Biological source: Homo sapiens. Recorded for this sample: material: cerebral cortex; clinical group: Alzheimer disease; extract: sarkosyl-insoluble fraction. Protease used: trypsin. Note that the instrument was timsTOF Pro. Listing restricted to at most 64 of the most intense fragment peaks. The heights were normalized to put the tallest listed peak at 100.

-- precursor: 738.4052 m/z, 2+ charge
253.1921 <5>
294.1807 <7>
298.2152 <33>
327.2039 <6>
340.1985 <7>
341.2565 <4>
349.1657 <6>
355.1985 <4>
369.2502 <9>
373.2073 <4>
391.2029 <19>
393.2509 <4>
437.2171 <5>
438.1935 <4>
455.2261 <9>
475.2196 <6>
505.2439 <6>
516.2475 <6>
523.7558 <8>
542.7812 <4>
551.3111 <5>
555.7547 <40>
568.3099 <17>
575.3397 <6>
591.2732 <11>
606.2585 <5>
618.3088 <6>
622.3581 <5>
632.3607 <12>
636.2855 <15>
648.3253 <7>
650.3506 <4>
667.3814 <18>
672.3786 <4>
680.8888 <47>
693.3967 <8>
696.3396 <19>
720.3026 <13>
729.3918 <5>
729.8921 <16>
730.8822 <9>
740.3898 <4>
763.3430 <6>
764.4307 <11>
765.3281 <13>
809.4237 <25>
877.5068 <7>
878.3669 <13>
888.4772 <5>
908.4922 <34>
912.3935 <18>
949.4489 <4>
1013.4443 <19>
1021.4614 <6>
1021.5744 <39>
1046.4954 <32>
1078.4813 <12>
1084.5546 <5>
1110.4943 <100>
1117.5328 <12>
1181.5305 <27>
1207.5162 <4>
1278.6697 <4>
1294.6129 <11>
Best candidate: DPNKLVLC(+71.04)EVFK, probability 99%
Modified residues: propionamide on C8 | Precursor mass error: +7.1 ppm | Matched intensity: 34% | Backbone bonds with an ion: 9 of 11 | Protein: Glutamine synthetase (GLUL, P15104) | Position in protein: 92-103 | Protein's organism: Homo sapiens | Precursor neutral mass: 1474.796 Da
Fragment ions:
y2 +FK: 294.1807
y3 +V: 393.2509
y5 +C(+71.04)E: 696.3396
y6 +L: 809.4237
y7 +V: 908.4922
y8 +L: 1021.5744
y9++ +K: 575.3397
y10++ +N: 632.3607
y11++ +P: 680.8888
b4: 455.2261
b5 +L: 568.3099
b6 +V: 667.3814
y11-NH3++: 672.3786
b4-H2O: 437.2171
b6-NH3: 650.3506
precursor-H2O++: 729.3918
precursor-NH3++: 729.8921
internal PNK: 340.1985
internal KLV: 341.2565
internal VLC(+71.04)E: 516.2475